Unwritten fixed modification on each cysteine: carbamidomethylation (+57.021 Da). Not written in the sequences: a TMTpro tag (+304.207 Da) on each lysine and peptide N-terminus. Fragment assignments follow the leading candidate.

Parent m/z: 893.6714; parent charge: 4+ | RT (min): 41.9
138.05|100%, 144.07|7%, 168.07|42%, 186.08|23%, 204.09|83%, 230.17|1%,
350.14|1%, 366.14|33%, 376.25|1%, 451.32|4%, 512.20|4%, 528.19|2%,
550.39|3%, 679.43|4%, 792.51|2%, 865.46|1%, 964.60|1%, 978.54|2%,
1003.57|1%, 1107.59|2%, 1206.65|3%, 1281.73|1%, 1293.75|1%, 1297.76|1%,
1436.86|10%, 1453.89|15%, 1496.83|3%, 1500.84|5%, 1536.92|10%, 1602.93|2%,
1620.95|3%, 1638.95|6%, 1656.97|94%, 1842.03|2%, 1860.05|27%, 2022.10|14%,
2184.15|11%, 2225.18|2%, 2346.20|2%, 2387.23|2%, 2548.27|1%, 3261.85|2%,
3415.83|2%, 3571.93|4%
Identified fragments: [(138.05, "HexNAc fragment"), (144.07, "HexNAc fragment"), (168.07, "HexNAc-2H2O"), (186.08, "HexNAc-H2O"), (204.09, "HexNAc"), (366.14, "HexHexNAc"), (376.25, "b1"), (451.32, "y1"), (512.20, "HexHexNAcFuc"), (528.19, "Hex2HexNAc"), (550.39, "y2"), (679.43, "y3"), (792.51, "y4"), (964.60, "y6"), (1003.57, "b7"), (1453.89, "Y0"), (1656.97, "Y1"), (1860.05, "Y2"), (2022.10, "Y3"), (2184.15, "Y4"), (2346.20, "Y5")]
Candidate peptides: {"ANATIEVK plus an N-glycan near 2118 Da; its composition is open": "90%"}

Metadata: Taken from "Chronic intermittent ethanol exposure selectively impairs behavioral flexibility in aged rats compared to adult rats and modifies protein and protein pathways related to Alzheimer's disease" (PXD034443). Sample from Rattus norvegicus. Experimental condition: material: hippocampus; time: young adult (8 weeks old at start); tmt mix: ethanol gavage and water gavage rats; fraction: 22. Digestion protease: trypsin. Acquisition instrument: Q Exactive HF.